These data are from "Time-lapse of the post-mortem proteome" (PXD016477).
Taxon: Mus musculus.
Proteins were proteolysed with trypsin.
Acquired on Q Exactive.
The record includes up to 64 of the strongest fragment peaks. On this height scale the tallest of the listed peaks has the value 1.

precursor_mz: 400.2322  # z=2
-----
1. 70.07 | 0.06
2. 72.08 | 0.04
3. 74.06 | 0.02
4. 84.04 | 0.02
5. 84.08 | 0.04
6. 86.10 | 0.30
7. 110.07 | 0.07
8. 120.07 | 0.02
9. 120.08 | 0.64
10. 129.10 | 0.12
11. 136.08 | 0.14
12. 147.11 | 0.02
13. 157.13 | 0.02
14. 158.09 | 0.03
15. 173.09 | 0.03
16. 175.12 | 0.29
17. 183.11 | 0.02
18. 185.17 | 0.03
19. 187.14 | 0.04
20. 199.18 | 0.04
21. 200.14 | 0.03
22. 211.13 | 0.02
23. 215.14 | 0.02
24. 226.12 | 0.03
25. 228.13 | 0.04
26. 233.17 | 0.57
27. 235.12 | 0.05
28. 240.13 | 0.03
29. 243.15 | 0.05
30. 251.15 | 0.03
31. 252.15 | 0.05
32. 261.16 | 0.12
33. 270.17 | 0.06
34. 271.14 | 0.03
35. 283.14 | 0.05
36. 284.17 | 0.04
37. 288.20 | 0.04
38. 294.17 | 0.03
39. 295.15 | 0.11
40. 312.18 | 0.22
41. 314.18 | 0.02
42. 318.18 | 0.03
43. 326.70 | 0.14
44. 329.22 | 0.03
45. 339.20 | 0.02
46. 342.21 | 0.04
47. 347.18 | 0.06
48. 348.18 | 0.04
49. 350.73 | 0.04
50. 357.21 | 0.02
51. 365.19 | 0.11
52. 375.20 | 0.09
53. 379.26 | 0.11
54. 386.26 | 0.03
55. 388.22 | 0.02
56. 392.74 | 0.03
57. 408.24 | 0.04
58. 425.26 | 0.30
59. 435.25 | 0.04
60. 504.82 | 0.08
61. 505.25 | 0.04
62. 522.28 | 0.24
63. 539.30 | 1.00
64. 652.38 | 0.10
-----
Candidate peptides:
  FLLGGRH: long shot
Measured neutral mass: 798.450 Da
What each peak is: 539.30 [y(5)]; 120.08 [imm F]; 233.17 [a(2)]; 86.10 [imm L/I]; 522.28 [y(5)-NH3]; 312.18 [y(2)]; 326.70 [y(6)^2+]; 261.16 [b(2)]; 295.15 [y(2)-NH3]; 652.38 [y(6)]; 110.07 [imm H]; 228.13 [int. LGG]; 294.17 [y(2)-H2O]; 318.18 [y(6)-NH3^2+]; 314.18 [b(6)-NH3^2+]